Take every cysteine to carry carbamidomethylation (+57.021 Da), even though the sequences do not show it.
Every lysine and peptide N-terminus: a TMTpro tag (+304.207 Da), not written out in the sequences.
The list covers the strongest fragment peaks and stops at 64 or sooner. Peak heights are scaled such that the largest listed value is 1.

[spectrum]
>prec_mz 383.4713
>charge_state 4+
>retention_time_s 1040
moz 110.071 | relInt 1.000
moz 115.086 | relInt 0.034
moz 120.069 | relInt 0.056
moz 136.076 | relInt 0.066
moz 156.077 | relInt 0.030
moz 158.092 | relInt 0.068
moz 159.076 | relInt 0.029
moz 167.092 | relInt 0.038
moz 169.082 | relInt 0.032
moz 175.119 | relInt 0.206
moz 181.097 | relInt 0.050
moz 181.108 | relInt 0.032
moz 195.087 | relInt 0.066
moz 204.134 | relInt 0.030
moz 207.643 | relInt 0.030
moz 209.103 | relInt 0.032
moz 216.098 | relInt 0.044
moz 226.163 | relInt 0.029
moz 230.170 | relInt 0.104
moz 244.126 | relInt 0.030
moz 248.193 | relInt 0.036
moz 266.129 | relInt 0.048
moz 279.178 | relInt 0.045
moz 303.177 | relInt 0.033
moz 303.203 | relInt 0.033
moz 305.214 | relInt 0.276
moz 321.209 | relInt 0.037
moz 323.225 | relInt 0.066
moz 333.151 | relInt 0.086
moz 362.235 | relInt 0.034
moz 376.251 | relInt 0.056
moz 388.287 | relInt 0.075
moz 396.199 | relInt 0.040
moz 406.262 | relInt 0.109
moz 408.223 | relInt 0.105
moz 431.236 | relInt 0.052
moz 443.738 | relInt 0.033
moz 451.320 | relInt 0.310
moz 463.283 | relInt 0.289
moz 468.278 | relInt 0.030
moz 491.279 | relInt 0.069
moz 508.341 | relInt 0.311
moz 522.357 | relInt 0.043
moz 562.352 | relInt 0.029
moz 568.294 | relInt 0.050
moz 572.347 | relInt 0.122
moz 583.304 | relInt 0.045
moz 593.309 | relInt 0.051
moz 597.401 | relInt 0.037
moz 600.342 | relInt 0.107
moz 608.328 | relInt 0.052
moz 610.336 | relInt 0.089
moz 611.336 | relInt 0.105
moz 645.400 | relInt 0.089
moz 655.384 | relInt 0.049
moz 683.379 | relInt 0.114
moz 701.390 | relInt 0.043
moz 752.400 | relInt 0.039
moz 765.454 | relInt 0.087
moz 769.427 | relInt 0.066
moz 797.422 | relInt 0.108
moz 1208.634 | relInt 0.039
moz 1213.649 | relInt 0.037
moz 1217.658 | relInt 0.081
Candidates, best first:
#1 TGHTNAHGK [very strong]
Precursor mass error: +0.1 ppm
Explained intensity: 58%
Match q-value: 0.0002
Protein: Carboxypeptidase D (Cpd, O89001)
Position in protein: 1050-1058
Observed mass: 1529.856 Da
Residues the ladder does not order: none
What each peak is:
imm H	110.07
internal-GH-28	167.09
internal-AH-28	181.11
internal-GH	195.09
internal-AH	209.10
internal-TN	216.10
y1^2	226.16
whole tag	305.21
b1	406.26
b5^2	408.22
b6^2	443.74
y1	451.32
b2	463.28
y2	508.34
a3	572.35
b3	600.34
y3	645.40
b4-18	683.38
b4	701.39
b5-18	797.42

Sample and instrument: Sample from Mus musculus. The sample: material: chondrocytes; extract: total protein (unenriched); fraction: 05. Peptides were produced with trypsin as the protease. The peptides were measured on Orbitrap Fusion Lumos.